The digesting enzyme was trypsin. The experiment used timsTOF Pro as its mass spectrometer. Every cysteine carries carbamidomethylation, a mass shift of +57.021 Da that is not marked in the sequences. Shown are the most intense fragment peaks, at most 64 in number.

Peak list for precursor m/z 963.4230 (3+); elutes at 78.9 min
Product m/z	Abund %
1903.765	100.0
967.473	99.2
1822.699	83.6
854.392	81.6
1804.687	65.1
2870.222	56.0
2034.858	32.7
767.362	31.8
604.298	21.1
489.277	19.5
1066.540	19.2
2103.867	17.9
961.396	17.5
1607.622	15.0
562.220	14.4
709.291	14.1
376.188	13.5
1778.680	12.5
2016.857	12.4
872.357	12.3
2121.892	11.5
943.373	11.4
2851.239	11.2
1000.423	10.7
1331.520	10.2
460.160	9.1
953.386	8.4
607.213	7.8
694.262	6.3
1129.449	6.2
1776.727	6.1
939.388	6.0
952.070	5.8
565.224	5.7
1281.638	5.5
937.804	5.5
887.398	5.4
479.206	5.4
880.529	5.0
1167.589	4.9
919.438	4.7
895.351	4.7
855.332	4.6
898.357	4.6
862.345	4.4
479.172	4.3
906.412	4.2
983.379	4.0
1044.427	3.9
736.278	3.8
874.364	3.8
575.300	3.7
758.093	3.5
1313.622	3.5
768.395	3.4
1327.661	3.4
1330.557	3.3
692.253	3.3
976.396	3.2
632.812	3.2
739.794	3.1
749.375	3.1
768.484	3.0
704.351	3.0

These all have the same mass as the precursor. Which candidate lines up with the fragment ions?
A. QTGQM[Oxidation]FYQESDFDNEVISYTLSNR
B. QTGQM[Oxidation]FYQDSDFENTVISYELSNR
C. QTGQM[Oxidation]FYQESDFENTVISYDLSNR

C, which is QTGQM[Oxidation]FYQESDFENTVISYDLSNR.

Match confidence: secure, 99%
What each peak is: 376.188: y3+, 489.277: y4+, 604.298: y5+, 767.362: y6+, 854.392: y7+, 967.473: y8+, 1066.540: y9+, 1167.589: y10+, 1281.638: y11+, 562.220: b5+, 709.291: b6+, 872.357: b7+, 1000.423: b8+, 1129.449: b9+, 1331.520: b11+, 1607.622: b13+, 1822.699: b15+, 2034.858: b17+, 2121.892: b18+, 575.300: y10-H2O++, 632.812: y11-NH3++, 692.253: b6-NH3+, 855.332: b7-NH3+, 983.379: b8-NH3+, 1804.687: b15-H2O+, 1903.765: b16-H2O+, 2016.857: b17-H2O+, 2103.867: b18-H2O+, 460.160: internal QESD, 479.172: internal ESDF, 479.206: internal ISYD